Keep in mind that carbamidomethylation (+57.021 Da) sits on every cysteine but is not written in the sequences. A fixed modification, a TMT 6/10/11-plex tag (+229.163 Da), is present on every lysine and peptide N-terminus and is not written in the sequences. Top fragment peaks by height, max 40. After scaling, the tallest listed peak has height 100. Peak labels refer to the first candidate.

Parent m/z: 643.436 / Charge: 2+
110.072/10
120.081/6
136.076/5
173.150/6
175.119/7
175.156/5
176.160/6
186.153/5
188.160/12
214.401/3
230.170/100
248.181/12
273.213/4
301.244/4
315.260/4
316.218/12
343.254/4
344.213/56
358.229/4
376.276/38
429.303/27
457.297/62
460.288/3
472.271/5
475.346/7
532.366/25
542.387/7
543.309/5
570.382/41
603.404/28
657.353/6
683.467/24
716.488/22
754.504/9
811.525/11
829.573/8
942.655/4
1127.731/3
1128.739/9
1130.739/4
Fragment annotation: [(376.276, "y1 +K"), (475.346, "y2 +V"), (532.366, "y3 +G"), (603.404, "y4 +A"), (716.488, "y5 +L"), (829.573, "y6 +I"), (942.655, "y7 +L"), (344.213, "b1 +N"), (457.297, "b2 +L"), (570.382, "b3 +I"), (683.467, "b4 +L"), (754.504, "b5 +A"), (811.525, "b6 +G"), (316.218, "a1"), (429.303, "a2"), (542.387, "a3"), (230.170, "intact tag")]
Candidate sequences: {"NLILAGVK": "very high, 99%"}
PTMs: only the fixed ones | Formula: C54[13C]8H110N12[15N]2O14 | Calculated mass: 1284.8535 Da | Measured neutral mass: 1284.857 Da

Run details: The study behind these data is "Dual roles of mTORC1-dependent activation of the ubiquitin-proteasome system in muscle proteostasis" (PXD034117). Organism of origin: Mus musculus. The sample: material: skeletal muscle. The proteins were cleaved with trypsin. Mass spectrometer: Q Exactive HF.